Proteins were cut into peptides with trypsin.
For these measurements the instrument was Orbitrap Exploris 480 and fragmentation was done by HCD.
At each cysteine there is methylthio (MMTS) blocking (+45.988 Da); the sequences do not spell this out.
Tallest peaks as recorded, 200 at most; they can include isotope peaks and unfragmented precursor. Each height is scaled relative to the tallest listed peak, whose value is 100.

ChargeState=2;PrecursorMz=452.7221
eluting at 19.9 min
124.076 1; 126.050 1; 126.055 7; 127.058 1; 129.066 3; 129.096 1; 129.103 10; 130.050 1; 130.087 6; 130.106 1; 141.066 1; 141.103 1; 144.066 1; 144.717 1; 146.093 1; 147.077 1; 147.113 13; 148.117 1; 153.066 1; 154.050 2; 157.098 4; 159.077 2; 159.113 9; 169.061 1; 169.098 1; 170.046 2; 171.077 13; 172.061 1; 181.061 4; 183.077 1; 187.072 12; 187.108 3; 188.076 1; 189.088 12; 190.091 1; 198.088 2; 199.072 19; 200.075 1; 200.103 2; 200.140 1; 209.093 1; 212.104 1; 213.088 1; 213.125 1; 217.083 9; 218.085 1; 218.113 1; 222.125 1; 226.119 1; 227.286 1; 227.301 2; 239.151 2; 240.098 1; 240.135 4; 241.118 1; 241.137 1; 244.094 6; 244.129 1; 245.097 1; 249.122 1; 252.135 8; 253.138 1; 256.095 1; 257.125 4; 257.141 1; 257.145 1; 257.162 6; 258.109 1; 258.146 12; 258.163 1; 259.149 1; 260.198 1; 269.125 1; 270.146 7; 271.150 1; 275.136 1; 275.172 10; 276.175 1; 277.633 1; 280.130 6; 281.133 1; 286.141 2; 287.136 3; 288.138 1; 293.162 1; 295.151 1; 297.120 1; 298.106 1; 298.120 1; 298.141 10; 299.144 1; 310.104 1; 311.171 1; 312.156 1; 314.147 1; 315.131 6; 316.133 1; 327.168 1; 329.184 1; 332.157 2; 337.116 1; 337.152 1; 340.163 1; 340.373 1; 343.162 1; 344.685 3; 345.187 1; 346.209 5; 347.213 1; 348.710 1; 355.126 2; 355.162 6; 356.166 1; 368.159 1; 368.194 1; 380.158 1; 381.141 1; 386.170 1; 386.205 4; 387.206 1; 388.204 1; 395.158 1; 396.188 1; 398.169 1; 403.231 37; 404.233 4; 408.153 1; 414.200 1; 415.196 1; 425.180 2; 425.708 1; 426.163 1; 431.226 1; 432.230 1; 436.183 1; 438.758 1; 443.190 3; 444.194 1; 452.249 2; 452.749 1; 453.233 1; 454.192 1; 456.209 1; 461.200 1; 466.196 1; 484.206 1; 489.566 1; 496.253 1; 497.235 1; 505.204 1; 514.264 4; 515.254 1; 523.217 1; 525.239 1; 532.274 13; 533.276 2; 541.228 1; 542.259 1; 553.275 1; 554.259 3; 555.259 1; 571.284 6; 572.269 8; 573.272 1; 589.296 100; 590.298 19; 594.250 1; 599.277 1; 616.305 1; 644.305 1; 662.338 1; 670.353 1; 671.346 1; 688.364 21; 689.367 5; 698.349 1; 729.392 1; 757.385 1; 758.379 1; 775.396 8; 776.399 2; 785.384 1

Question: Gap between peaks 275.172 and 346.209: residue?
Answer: The distance between the peaks is 71.037, which fits the residue mass of alanine (A), 71.037.

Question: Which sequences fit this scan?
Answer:
1) ESVGEGAQK (very strong, 99%)

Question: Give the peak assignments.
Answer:
internal-GA 129.066
y1-H2O 129.103
y1-NH3 130.087
y1-H2O isotope 130.106
y1 147.113
y1 isotope 148.117
internal-VG 157.098
internal-GE-CO 159.077
internal-SV-CO 159.113
internal-GE-H2O 169.061
internal-SV-H2O 169.098
internal-GE 187.072
internal-SV 187.108
internal-GE isotope 188.076
a2 189.088
a2 isotope 190.091
b2-H2O 199.072
b2-H2O isotope 200.075
internal-AQ 200.103
b2 217.083
b2 isotope 218.085
internal-SVG-H2O 226.119
internal-EGA-H2O 240.098
internal-GEG 244.094
internal-SVG 244.129
internal-GEG isotope 245.097
internal-GAQ 257.125
y2-H2O 257.162
internal-EGA 258.109
y2-NH3 258.146
y2-H2O isotope 258.163
y2-NH3 isotope 259.149
y2 275.172
y2 isotope 276.175
internal-VGE 286.141
y6++ 295.151
b3-H2O 298.141
b3-H2O isotope 299.144
internal-GEGA 315.131
internal-GEGA isotope 316.133
y3-NH3 329.184
internal-VGEG 343.162
y7++ 344.685
y7++ isotope 345.187
y3 346.209
y3 isotope 347.213
b4-H2O 355.162
b4-H2O isotope 356.166
internal-EGAQ 386.170
y4-NH3 386.205
y4-NH3 isotope 387.206
y8++ 388.204
y4 403.231
y4 isotope 404.233
b5-H2O 484.206
y5-H2O 514.264
y5 532.274
y5 isotope 533.276
b6-H2O 541.228
y6-H2O 571.284
y6-NH3 572.269
y6-NH3 isotope 573.272
y6 589.296
y6 isotope 590.298
y7-H2O 670.353
y7 688.364
y7 isotope 689.367
y8-H2O 757.385
y8 775.396
y8 isotope 776.399

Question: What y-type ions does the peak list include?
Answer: y1, y2, y3, y4, y5, y6, y7 and y8.

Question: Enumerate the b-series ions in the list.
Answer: b2.

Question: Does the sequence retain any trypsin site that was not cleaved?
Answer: No.